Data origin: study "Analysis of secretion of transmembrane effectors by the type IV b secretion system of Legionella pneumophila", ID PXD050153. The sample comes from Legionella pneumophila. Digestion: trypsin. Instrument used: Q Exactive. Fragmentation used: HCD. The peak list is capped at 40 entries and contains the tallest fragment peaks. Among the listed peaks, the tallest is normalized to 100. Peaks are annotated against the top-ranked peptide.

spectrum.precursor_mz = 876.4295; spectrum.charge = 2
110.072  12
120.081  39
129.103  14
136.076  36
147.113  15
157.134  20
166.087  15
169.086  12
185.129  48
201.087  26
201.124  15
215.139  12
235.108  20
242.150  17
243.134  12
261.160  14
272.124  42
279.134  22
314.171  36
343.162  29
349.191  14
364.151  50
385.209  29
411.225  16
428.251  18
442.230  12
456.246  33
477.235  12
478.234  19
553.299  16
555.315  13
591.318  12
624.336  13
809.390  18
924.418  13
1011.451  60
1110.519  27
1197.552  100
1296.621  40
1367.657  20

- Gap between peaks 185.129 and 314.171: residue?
  Between the peaks lies a gap of 129.042, matching glutamate (E), for which the residue mass is 129.043.

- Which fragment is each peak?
  1197.55 [y11+], 1011.45 [y9+], 185.13 [b2+], 272.12 [int AEA], 1296.62 [y12+], 314.17 [b3+], 456.25 [b5+], 343.16 [int AEAA], 385.21 [b4+], 1110.52 [y10+], 201.09 [int AE], 1367.66 [y13+], 157.13 [a2+], 478.23 [y4+], 428.25 [a5+], 809.39 [y7+], 242.15 [int AAV], 201.12 [y2-NH3+], 147.11 [y1+], 129.10 [y1-H2O+], 349.19 [y3+], 624.34 [b7-H2O+], 924.42 [y8+], 555.32 [b6+], 591.32 [y5+], 215.14 [int LE-CO], 243.13 [int LE]

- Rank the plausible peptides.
  LAEAAVSVSDSMLEMAK
How sure: very likely
Close rivals: nothing close